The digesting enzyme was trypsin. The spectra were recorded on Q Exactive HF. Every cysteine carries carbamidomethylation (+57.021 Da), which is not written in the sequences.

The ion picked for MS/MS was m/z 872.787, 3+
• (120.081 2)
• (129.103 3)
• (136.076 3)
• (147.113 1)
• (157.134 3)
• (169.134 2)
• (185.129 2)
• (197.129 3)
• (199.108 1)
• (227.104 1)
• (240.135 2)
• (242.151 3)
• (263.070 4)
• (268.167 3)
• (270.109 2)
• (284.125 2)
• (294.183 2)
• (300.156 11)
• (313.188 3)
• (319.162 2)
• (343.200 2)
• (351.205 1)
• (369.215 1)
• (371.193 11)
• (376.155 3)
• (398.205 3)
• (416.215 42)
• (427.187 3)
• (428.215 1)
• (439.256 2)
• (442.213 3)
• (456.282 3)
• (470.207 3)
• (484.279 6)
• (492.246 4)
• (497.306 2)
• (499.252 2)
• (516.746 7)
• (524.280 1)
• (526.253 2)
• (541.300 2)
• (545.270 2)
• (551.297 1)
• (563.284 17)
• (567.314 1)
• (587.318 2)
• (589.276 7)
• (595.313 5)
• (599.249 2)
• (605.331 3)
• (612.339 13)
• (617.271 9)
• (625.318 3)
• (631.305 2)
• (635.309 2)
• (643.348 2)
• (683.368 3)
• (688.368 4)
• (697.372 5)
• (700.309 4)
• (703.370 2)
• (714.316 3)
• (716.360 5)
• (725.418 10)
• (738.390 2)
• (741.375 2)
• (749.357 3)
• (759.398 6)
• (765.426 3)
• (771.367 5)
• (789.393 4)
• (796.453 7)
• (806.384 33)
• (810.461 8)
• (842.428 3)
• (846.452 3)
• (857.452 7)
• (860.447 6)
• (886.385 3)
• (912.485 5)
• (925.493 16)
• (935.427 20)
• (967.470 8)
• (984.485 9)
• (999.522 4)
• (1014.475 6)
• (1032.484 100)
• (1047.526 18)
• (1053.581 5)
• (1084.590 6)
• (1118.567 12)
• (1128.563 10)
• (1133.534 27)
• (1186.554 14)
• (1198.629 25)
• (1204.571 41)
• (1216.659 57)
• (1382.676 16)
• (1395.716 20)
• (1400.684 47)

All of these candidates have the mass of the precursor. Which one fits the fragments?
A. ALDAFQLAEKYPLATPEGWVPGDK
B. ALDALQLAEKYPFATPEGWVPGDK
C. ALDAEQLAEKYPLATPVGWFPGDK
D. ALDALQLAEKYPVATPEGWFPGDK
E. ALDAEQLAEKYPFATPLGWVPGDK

Option: D; peptide: ALDALQLAEKYPVATPEGWFPGDK. How many b and y ions does each candidate match? 8 for A, 15 for B, 10 for C, 22 for D and 7 for E.

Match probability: 0.99
Peak identities: 147.113 y1; 319.162 y3; 416.215 y4; 563.284 y5; 749.357 y6; 806.384 y7; 935.427 y8; 1032.484 y9; 516.746 y9++; 1133.534 y10; 1204.571 y11; 1400.684 y13; 185.129 b2; 300.156 b3; 371.193 b4; 484.279 b5; 612.339 b6; 725.418 b7; 796.453 b8; 925.493 b9; 1053.581 b10; 1216.659 b11; 129.103 y1-H2O; 398.205 y4-H2O; 545.270 y5-H2O; 1014.475 y9-H2O; 1186.554 y11-H2O; 1382.676 y13-H2O; 595.313 b6-NH3; 1198.629 b11-H2O; 157.134 a2; 343.200 a4; 456.282 a5; 169.134 int PV-CO; 197.129 int PV; 199.108 int TP; 227.104 int PE; 242.151 int LQ; 268.167 int PVA; 270.109 int PGD; 284.125 int PEG; 313.188 int ALQ; 369.215 int PVAT; 428.215 int DALQ; 470.207 int PEGW; 492.246 int AEKY; 617.271 int PEGWF; 120.081 immonium F; 136.076 immonium Y